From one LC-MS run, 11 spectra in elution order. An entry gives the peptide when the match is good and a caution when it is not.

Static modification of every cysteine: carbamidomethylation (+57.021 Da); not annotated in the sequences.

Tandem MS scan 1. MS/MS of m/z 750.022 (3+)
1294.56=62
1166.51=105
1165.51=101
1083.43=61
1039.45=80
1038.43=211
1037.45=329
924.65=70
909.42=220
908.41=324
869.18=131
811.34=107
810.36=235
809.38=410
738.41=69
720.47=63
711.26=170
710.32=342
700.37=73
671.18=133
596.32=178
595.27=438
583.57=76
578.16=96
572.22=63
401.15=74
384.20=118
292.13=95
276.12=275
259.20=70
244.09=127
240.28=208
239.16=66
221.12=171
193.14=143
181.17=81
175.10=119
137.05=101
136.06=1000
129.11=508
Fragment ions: 175.10 y1, 276.12 y2, 595.27 y4, 710.32 y5, 809.38 y6, 908.41 y7, 1037.45 y8, 1165.51 y9, 583.57 y9++, 1294.56 y10, 869.18 y14++, 221.12 b2, 384.20 b3, 1083.43 b9, 720.47 b12++, 259.20 y2-NH3, 578.16 y4-NH3, 193.14 a2, 136.06 imm. Y, 596.32 y4 isotope, 711.26 y5 isotope, 810.36 y6 isotope, 909.42 y7 isotope, 1038.43 y8 isotope
Possible identities:
1) YGYQKDQAEKEVVDW[Trp->Kynurenin]ETR	90%

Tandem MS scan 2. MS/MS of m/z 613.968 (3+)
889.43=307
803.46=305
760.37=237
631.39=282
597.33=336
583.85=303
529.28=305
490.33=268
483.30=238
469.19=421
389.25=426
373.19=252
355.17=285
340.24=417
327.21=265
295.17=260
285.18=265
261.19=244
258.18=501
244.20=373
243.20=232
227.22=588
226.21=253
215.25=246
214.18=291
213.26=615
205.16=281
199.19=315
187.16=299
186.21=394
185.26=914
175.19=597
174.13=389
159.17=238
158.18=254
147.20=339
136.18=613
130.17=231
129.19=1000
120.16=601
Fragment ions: 175.19 y1, 631.39 y5, 760.37 y6, 889.43 y7, 213.26 b2, 327.21 b3, 158.18 y1-NH3, 285.18 y2-H2O, 185.26 a2, 136.18 imm. Y
Possible identities:
1) IVNAYEAW[Trp->Kynurenin]EEAEQKR	35%

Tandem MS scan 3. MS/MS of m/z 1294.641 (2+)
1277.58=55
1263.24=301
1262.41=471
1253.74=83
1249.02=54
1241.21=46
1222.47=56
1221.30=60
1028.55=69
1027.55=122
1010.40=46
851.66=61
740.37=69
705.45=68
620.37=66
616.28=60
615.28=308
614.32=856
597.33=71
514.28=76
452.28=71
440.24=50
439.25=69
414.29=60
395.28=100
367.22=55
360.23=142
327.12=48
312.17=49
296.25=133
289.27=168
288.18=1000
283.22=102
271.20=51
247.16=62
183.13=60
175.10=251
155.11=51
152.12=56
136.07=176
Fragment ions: 175.10 y1, 288.18 y2, 614.32 y5, 1027.55 y9, 620.37 y11++, 705.45 y13++, 851.66 y15++, 247.16 b2, 360.23 b3, 271.20 y2-NH3, 597.33 y5-NH3, 740.37 b7-NH3, 136.07 imm. Y, 615.28 y5 isotope, 1028.55 y9 isotope
Possible identities:
1) M[Oxidation]VLVLGQEYEGLPDAARDPNDLR picked at isotope +1	70%
2) M[Oxidation]VLVLGQ[Deamidated]EYEGLPDAARDPNDLR	15%
Deamidation and a 13C precursor both add about 1 Da.

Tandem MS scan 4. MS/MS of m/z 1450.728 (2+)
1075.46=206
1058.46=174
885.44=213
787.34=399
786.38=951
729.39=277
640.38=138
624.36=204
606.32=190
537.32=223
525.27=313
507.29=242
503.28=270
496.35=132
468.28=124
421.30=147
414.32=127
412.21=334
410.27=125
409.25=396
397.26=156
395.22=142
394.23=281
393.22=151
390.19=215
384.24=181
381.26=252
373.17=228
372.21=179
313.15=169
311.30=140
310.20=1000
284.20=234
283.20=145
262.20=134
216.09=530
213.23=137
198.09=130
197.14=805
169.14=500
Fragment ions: 262.20 y2, 390.19 y3, 503.28 y4, 729.39 y6, 786.38 y7, 885.44 y8, 1075.46 y9, 216.09 b2, 313.15 b3, 412.21 b4, 525.27 b5, 624.36 b6, 372.21 y3-H2O, 373.17 y3-NH3, 1058.46 y9-NH3, 394.23 b4-H2O, 507.29 b5-H2O, 606.32 b6-H2O, 384.24 a4, 787.34 y7 isotope
Possible identities:
1) SQPVLVQPGQTGAM[Oxidation]NSTLW[Trp->Kynurenin]VGPEIQDK	40%

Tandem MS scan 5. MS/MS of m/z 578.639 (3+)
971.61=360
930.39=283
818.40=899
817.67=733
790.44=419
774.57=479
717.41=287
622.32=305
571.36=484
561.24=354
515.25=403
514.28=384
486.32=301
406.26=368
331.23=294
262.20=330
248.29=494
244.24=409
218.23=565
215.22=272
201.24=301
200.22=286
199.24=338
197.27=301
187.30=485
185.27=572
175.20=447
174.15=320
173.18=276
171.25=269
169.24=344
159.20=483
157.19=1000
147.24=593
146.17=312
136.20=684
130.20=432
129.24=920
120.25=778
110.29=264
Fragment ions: 147.24 y1, 218.23 y2, 331.23 y3, 774.57 y13++, 187.30 b2, 515.25 b9++, 129.24 y1-H2O, 159.20 a2, 818.40 y14++ or y7
Possible identities:
1) VSDEERAEILAW[Trp->Kynurenin]IAK	85%

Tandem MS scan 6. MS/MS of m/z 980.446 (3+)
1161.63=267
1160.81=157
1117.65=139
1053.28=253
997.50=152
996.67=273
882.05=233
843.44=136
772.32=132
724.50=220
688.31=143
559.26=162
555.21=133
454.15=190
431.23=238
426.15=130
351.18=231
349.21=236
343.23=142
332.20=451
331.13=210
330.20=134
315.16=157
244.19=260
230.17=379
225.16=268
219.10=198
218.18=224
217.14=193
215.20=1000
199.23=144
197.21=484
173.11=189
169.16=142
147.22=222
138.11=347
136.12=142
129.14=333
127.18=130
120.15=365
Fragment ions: 147.22 y1, 218.18 y2, 332.20 y3, 431.23 y4, 559.26 y5, 724.50 y12++, 882.05 y15++, 996.67 y17++, 1053.28 y18++, 129.14 y1-H2O, 315.16 y3-NH3, 225.16 b2-H2O, 454.15 b5-H2O, 215.20 a2, 688.31 y6 or b7-H2O, 1117.65 y19++ or b20-H2O++, 120.15 imm. F
Possible identities:
1) EIGN[Deamidated]GFSELNDAEDQAERFQEQVNAK	75%
2) EIGNGFSELN[Deamidated]DAEDQAERFQEQVNAK	5%
These differ only in where the modification sits.

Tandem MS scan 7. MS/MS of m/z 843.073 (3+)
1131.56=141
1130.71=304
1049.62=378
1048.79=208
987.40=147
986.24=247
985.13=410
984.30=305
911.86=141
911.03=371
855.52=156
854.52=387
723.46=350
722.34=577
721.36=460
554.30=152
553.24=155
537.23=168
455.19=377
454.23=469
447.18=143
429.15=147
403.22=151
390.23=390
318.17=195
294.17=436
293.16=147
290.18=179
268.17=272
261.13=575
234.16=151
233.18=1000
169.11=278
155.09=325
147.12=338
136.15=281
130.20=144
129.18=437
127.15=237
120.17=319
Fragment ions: -
Possible identities: unassigned

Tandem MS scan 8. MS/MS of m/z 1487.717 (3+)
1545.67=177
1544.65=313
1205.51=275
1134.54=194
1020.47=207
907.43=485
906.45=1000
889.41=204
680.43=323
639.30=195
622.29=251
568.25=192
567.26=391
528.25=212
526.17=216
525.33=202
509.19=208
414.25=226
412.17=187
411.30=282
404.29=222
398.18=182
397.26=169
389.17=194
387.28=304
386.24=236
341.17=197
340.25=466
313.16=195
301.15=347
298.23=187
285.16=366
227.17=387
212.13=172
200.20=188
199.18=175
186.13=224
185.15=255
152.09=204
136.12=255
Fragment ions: 404.29 y3, 567.26 y4, 680.43 y5, 906.45 y7, 1020.47 y8, 1134.54 y9, 1205.51 y10, 1544.65 y13, 285.16 b3, 398.18 b4, 386.24 y3-H2O, 889.41 y7-NH3, 136.12 imm. Y, 568.25 y4 isotope, 907.43 y7 isotope, 1545.67 y13 isotope
Possible identities:
1) VGQIDGEAW[Trp->Kynurenin]HQFSQQYNAQTQALLAQPEIANNPELYQEK	30%

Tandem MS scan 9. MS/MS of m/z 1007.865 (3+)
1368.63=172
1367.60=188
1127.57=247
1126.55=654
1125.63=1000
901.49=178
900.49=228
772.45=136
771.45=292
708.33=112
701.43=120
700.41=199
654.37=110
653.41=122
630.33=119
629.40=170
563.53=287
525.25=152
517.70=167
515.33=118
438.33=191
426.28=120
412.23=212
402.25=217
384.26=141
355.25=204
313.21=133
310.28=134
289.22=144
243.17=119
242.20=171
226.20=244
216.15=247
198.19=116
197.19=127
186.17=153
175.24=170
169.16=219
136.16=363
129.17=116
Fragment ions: 175.24 y1, 289.22 y2, 402.25 y3, 515.33 y4, 629.40 y5, 700.41 y6, 771.45 y7, 900.49 y8, 1125.63 y10, 563.53 y10++, 1367.60 y13, 216.15 b2, 313.21 b3, 412.23 b4, 525.25 b5, 653.41 b6, 384.26 y3-H2O or a4, 136.16 imm. Y, 772.45 y7 isotope, 1126.55 y10 isotope, 1368.63 y13 isotope
Possible identities:
1) TNPVLQLNLANAYLQGGQPQEAANILNR picked at isotope +1	20%
2) TNPVLQLNLAN[Deamidated]AYLQGGQPQEAANILNR	15%
3) TNPVLQLN[Deamidated]LANAYLQGGQPQEAANILNR	10%
4) TNPVLQ[Deamidated]LNLANAYLQGGQPQEAANILNR	10%

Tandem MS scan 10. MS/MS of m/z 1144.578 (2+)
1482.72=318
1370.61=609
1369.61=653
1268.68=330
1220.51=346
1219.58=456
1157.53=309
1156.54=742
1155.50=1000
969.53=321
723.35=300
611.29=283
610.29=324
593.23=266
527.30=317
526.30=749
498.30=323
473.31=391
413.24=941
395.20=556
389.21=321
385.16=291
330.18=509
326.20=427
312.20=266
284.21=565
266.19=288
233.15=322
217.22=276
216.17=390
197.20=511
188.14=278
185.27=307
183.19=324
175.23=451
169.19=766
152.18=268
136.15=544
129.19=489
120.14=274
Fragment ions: 175.23 y1, 473.31 y4, 1219.58 y11, 610.29 y11++, 413.24 b4, 1369.61 b13, 395.20 b4-H2O, 385.16 a4, 1220.51 y11 isotope, 1370.61 b13 isotope
Possible identities:
1) N[Deamidated]TPVSELITLGENM[Oxidation]GLENLAR	35%
2) NTPVSELITLGENM[Oxidation]GLENLAR picked at isotope +1	15%
3) NTPVSELITLGEN[Deamidated]M[Oxidation]GLENLAR	15%

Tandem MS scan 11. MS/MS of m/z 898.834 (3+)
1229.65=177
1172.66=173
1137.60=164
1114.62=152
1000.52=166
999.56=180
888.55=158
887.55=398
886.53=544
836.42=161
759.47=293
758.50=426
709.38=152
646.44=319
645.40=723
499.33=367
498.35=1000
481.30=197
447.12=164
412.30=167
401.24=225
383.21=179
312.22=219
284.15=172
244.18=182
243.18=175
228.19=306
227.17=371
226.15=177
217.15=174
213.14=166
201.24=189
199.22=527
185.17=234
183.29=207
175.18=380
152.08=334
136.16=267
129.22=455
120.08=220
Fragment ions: 175.18 y1, 401.24 y3, 201.24 y3++, 498.35 y4, 645.40 y5, 758.50 y6, 886.53 y7, 999.56 y8, 1114.62 y9, 1229.65 y10, 227.17 b2, 383.21 y3-H2O, 481.30 y4-NH3, 199.22 a2, 120.08 imm. F, 499.33 y4 isotope, 646.44 y5 isotope, 887.55 y7 isotope
Possible identities:
1) LIVKPNAVNGELSEDDIQLFPLLR picked at isotope +1	55%
2) LIVKPNAVN[Deamidated]GELSEDDIQLFPLLR	15%
3) LIVKPN[Deamidated]AVNGELSEDDIQLFPLLR	15%

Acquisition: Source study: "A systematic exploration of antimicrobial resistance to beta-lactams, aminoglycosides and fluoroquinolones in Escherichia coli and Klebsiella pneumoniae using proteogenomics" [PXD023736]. The sample was taken from Escherichia coli. Experimental condition: material: cell pellet; medium: Mueller-Hinton II broth; time: overnight culture. The sample was digested using trypsin. Run on Orbitrap Fusion Lumos, fragmented with HCD. MS2 resolution: low (0.5 m/z tolerance).